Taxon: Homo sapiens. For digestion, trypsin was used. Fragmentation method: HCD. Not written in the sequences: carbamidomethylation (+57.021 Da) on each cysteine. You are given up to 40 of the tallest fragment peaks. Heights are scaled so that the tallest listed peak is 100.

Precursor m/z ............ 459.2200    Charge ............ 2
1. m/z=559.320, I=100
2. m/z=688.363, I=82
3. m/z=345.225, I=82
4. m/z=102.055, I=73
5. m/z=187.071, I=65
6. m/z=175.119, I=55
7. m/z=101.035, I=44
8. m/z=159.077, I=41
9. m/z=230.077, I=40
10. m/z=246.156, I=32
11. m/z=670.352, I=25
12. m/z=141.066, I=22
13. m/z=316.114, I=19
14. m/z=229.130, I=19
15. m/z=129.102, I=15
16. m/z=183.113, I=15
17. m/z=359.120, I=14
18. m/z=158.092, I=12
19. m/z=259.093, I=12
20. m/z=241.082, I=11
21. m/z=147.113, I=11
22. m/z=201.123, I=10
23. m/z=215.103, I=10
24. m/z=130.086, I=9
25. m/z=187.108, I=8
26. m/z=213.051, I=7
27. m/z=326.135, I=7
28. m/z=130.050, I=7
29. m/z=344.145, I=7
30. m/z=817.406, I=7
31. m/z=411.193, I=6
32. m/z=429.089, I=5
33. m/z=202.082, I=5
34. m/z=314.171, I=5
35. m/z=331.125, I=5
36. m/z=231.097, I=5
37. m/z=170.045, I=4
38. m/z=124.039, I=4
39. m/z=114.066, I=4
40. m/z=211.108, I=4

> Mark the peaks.
y1 +R 175.119; y2 +A 246.156; y3 +V 345.225; y5 +VD 559.320; y6 +E 688.363; y7 +E 817.406; b1 +(carb)-G 101.035; b2 +E 230.077; b3 +E 359.120; y1-NH3 158.092; y2-NH3 229.130; y6-H2O 670.352; a2 202.082; a3 331.125; VD-CO internal 187.108; VD internal 215.103; EE-CO internal 231.097; EE-H2O internal 241.082; EE internal 259.093; VDV internal 314.171; EVD-H2O internal 326.135; EVD internal 344.145; immonium E 102.055

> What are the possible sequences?
  (carb)-GEEVDVAR, 0.99

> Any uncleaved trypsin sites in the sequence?
No missed cleavages.

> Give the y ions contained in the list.
y1, y2, y3, y5, y6 and y7.

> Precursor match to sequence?
The theoretical value, m/z 459.2198, yields a relative error of +0.5 ppm.

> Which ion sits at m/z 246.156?
That's y2 at m/z 246.156, in other words the last 2 residues (AR), charge 1+.